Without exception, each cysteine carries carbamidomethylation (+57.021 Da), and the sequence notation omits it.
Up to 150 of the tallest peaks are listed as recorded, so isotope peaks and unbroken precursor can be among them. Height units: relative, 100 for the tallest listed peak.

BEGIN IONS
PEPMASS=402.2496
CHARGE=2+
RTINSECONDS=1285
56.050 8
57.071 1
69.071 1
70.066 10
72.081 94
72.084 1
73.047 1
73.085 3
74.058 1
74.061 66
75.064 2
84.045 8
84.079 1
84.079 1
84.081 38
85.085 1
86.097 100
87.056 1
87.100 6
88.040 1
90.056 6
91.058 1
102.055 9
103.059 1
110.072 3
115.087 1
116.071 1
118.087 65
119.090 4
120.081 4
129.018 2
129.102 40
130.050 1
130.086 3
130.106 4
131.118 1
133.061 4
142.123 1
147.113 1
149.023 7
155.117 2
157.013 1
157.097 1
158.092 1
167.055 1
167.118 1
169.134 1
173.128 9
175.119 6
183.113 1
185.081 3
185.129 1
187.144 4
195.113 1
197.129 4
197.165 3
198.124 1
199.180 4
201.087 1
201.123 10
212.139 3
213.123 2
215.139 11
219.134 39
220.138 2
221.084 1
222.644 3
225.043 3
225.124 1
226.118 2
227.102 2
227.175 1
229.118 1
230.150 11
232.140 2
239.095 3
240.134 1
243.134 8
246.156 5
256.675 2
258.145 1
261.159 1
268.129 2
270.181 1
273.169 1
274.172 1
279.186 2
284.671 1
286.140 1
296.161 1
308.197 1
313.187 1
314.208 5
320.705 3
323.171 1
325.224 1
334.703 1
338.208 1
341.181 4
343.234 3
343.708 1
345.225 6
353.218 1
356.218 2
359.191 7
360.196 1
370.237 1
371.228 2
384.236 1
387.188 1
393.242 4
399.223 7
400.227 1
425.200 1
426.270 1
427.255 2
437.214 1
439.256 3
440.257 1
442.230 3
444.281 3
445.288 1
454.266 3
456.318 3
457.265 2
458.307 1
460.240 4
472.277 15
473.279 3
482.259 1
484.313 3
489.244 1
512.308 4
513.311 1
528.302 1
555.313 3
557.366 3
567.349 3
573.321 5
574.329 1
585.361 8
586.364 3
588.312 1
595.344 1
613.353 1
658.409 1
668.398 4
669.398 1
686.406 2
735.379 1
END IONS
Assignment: TKEILTV
Estimated probability: 0.95
Formula: C36H66N8O12
Theoretical neutral mass: 802.4800 Da
Precursor error: +5.8 ppm
Share of listed intensity explained: 71%
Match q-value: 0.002
Measured neutral mass: 802.485 Da
Ions assigned: 118.09 is y_1 +V; 219.13 is y_2 +T; 230.15 is b_2 +TK; 359.19 is b_3 +E; 472.28 is b_4 +I; 585.36 is b_5 +L; 686.41 is b_6 +T; 343.71 is b_6^2+; 201.12 is y_2-H2O; 314.21 is y_3-H2O; 212.14 is b_2-H2O; 213.12 is b_2-NH3; 341.18 is b_3-H2O; 454.27 is b_4-H2O; 567.35 is b_5-H2O; 284.67 is b_5-NH3^2+; 668.40 is b_6-H2O; 334.70 is b_6-H2O^2+; 74.06 is a_1; 444.28 is a_4; 557.37 is a_5; 658.41 is a_6; 393.24 is p-H2O^2+; 187.14 is internal LT-CO; 197.13 is internal LT-H2O; 199.18 is internal IL-CO; 215.14 is internal LT; 225.12 is internal EI-H2O; 227.18 is internal IL; 240.13 is internal KE-H2O; 243.13 is internal EI; 258.15 is internal KE; 338.21 is internal EIL-H2O; 353.22 is internal KEI-H2O; 356.22 is internal EIL; 371.23 is internal KEI; 457.27 is internal EILT; 484.31 is internal KEIL; 72.08 is imm V; 84.05 is imm E-H2O; 84.08 is imm K-NH3; 86.10 is imm L/I; 102.06 is imm E; 73.09 is imm V M+1; 75.06 is a_1 M+1; 85.09 is imm K-NH3 M+1; 87.10 is imm L/I M+1; 103.06 is imm E M+1; 119.09 is y_1 M+1; 220.14 is y_2 M+1; 360.20 is b_3 M+1; 445.29 is a_4 M+1; 473.28 is b_4 M+1; 586.36 is b_5 M+1; 669.40 is b_6-H2O M+1

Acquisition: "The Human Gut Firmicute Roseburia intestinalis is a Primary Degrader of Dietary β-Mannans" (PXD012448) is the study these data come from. Derived from Roseburia intestinalis L1-82. Experimental condition: strain: L1-82; genome: PRJNA30005; medium: YCFA with 0.5% acetylated galactoglucomannan; time: mid-exponential phase. The protease used was trypsin. Acquired on Q Exactive with HCD.